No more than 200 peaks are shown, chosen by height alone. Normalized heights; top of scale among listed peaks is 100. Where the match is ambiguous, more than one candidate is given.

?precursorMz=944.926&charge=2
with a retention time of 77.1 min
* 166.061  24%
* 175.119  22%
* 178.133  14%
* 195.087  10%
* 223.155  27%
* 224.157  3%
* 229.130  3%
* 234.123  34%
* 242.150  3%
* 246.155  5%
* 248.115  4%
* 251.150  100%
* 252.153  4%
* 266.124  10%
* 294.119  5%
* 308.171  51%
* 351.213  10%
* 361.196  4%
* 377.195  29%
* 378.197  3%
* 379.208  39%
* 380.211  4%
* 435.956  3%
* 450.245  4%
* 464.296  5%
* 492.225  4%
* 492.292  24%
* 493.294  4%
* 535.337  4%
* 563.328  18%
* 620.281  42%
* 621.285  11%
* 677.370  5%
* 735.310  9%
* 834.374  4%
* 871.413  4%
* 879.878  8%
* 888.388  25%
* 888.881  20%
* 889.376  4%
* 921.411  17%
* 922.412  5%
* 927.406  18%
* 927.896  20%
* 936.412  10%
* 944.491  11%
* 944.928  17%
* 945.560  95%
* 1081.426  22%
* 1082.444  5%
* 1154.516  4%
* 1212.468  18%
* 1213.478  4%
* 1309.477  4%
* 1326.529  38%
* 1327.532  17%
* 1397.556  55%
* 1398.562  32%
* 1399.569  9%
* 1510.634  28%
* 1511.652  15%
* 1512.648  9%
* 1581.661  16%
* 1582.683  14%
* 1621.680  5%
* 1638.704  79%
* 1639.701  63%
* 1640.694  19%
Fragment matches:
- y1, 175.12
- int(HG), 195.09
- a2, 223.16
- a2 13C, 224.16
- y2-NH3, 229.13
- int(GAL), 242.15
- y2, 246.16
- b2, 251.15
- b2 13C, 252.15
- int(HGA), 266.12
- b3, 308.17
- a4, 351.21
- b4-H2O, 361.20
- y3, 377.20
- y3 13C, 378.20
- b4, 379.21
- b4 13C, 380.21
- a5, 464.30
- y4, 492.23
- b5, 492.29
- b5 13C, 493.29
- a6, 535.34
- b6, 563.33
- y5, 620.28
- y5 13C, 621.29
- b7, 677.37
- y6, 735.31
- y7, 834.37
- y16-NH3^2, 879.88
- y16^2, 888.39
- y8, 921.41
- y8 13C, 922.41
- prec-NH3^2, 936.41
- prec^2, 944.93
- y10, 1212.47
- y10 13C, 1213.48
- y11, 1326.53
- y11 13C, 1327.53
- y12, 1397.56
- y12 13C, 1398.56
- y12 13C2, 1399.57
- y13, 1510.63
- y15-NH3, 1621.68
- y15, 1638.70
- y15 13C, 1639.70
- y15 13C2, 1640.69
Top hit: LHGALANMC(cam)SVDQDMAR
Certainty: confident
Next best: nothing close
Chemical formula: C75H125N25O26S3
Intensity explained: 72%
Backbone bonds with an ion: 15 of 16
From protein: 5-oxoprolinase subunit A (pxpA, Q5LMA4)
Observed mass: 1887.837 Da
Order not shown by the fragments: M8-C9

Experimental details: Organisms in this study: Alteromonas macleodii and Ruegeria pomeroyi DSS-3. Conditions of this sample: strain: DSS-3; material: cells; medium: acetate. Cleaved with trypsin. For these measurements the instrument was Orbitrap Fusion.